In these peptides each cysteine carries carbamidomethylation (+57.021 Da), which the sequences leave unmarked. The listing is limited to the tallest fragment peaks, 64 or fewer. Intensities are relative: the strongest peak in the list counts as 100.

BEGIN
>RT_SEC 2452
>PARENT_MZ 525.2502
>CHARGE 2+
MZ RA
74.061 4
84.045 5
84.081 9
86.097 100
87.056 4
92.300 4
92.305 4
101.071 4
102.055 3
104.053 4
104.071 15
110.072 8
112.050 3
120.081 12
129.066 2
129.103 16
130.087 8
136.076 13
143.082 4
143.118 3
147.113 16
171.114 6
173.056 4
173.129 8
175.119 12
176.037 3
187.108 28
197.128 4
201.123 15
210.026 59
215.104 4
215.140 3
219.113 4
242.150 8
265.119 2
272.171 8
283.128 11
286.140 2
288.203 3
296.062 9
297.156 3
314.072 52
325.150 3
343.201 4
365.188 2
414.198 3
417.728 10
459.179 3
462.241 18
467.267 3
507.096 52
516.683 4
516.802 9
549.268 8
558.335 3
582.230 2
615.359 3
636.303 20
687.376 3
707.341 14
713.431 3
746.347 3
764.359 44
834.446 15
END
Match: GDLGASSPSMK (confident)
Mods: none
Theoretical neutral mass: 1048.4859 Da
Precursor error: -0.1 ppm
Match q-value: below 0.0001
From protein: AHNAK nucleoprotein (Ahnak, E9Q616)
Species: Mus musculus
Precursor neutral mass: 1048.486 Da
Peak assignments: imm. L/I at 86.097 | y8 at 764.359 | y6 at 636.303 | y4 at 462.241 | y1 at 147.113 | y1-H2O at 129.103 | y7 at 707.341 | imm. K-NH3 at 84.081 | y1-NH3 at 130.087 | y5 at 549.268 | internal LGA at 242.150 | b2 at 173.056 | imm. M at 104.053 | b5 at 414.198 | b4-H2O at 325.150 | y8-H2O at 746.347 | y3 at 365.188 | b3 at 286.140

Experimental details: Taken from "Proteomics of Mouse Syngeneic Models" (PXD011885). Sampled organism(s): Mus musculus. The sample: strain: EMT6; tumor type: breast cancer; extract: membrane-enriched fraction. Proteolysis was carried out with trypsin. Measured on Q Exactive (HCD).